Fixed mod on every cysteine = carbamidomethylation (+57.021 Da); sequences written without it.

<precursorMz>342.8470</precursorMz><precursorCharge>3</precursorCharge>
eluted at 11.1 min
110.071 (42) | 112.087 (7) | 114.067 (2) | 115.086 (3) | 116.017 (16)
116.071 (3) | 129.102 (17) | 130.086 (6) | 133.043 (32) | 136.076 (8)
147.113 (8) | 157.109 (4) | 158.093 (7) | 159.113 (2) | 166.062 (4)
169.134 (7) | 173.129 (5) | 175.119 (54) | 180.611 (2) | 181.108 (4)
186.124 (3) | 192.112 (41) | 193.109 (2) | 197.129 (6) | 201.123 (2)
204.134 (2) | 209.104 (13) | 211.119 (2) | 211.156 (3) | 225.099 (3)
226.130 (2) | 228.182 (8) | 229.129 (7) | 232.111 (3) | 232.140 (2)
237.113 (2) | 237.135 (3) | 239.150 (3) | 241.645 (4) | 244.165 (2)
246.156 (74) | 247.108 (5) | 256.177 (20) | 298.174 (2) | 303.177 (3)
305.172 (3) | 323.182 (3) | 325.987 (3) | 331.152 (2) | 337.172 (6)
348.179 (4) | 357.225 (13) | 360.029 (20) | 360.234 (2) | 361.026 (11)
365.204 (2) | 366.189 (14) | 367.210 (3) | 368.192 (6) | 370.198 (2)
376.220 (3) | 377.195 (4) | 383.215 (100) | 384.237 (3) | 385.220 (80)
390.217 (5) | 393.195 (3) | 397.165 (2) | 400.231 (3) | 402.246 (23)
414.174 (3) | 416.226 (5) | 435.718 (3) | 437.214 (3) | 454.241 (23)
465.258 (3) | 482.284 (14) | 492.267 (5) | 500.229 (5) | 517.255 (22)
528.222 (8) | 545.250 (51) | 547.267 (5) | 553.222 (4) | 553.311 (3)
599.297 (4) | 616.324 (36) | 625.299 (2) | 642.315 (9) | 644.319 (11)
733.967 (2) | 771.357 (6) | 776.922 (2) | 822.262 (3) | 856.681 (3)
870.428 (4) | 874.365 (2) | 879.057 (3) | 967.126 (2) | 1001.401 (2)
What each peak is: Imm-H at 110.071, Imm-R-NH3 at 112.087, Imm-C(cam) at 133.043, y1-H2O+ at 157.109, y1-NH3+ at 158.093, y1+ at 175.119, internal HA-CO at 181.108, y3++ at 192.112, internal HA at 209.104, a2+ at 228.182, y2-NH3+ at 229.129, internal VH at 237.135, b2-NH3+ at 239.150, y4++ at 241.645, y2+ at 246.156, b2+ at 256.177, parent-NH3+++ at 337.172, a3+ at 357.225, y3-H2O+ at 365.204, y3-NH3+ at 366.189, b3-H2O+ at 367.210, b3-NH3+ at 368.192, y3+ at 383.215, b3+ at 385.220, internal CVH at 397.165, y7++ at 435.718, y4-NH3+ at 465.258, y4+ at 482.284, a4+ at 517.255, b4-NH3+ at 528.222, b4+ at 545.250, a5+ at 616.324, y5+ at 642.315, b5+ at 644.319, y6+ at 771.357, y7+ at 870.428
Candidates:
- RVECVHAR [99%]
PTMs: only the fixed ones
Formula: C41H71N17O12S
Precursor mass error: +0.3 ppm
Bond coverage: 7 of 7
From protein: ADAMTS-like protein 1 (ADAMTSL1, Q8N6G6)
Residues: 1691-1698
Measured neutral mass: 1025.519 Da

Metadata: Biological source: Homo sapiens. Sample details: clinical group: histologically normal; time: adult; material: adrenal gland; extract: SDS-PAGE gel protein fractionation; method: gel fractionation, LTQ Orbitrap Elite; fraction: 09. Digestion protease: trypsin. MS/MS fragmentation: HCD.